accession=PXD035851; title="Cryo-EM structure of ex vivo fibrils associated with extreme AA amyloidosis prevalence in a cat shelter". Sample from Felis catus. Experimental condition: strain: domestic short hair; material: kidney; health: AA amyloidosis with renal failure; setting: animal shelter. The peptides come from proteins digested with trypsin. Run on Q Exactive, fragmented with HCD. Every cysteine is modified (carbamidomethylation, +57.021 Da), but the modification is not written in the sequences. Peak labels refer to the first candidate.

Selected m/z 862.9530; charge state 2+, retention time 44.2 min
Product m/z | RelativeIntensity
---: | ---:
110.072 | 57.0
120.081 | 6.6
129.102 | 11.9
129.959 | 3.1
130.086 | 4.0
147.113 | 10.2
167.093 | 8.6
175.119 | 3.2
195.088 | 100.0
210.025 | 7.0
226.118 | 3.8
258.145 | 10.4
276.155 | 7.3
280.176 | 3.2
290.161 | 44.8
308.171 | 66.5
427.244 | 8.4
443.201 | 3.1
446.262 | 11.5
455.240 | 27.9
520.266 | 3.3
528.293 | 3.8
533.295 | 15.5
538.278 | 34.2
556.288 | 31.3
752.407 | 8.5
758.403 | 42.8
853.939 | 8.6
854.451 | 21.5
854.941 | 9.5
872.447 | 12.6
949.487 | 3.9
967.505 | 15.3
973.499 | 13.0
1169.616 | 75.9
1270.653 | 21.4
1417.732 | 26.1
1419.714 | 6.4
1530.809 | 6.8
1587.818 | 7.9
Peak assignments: 147.113: y1 +K, 276.155: y2 +E, 446.262: y4 +GL, 533.295: y5 +S, 758.403: y7 +PQ, 872.447: y8 +N, 973.499: y9 +T, 1169.616: y11 +PV, 1270.653: y12 +T, 1417.732: y13 +F, 1530.809: y14 +I, 195.088: b2 +HG, 308.171: b3 +I, 455.240: b4 +F, 556.288: b5 +T, 752.407: b7 +PV, 967.505: b9 +TN, 129.102: y1-H2O, 130.086: y1-NH3, 258.145: y2-H2O, 290.161: b3-H2O, 538.278: b5-H2O, 949.487: b9-H2O, 167.093: a2, 280.176: a3, 427.244: a4, 528.293: a5, 853.939: p-H2O(2+), 226.118: PQ internal, 110.072: imm(H), 120.081: imm(F)
Assignment: HGIFTPVTNPQSGLEK
Confidence: 0.99
Modified residues: none
Calculated monoisotopic mass: 1723.8893 Da
Precursor error: +1.2 ppm
Bond coverage: 11 of 15
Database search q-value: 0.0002
Order not shown by the fragments: H1-G2, P6-V7, P10-Q11, G13-L14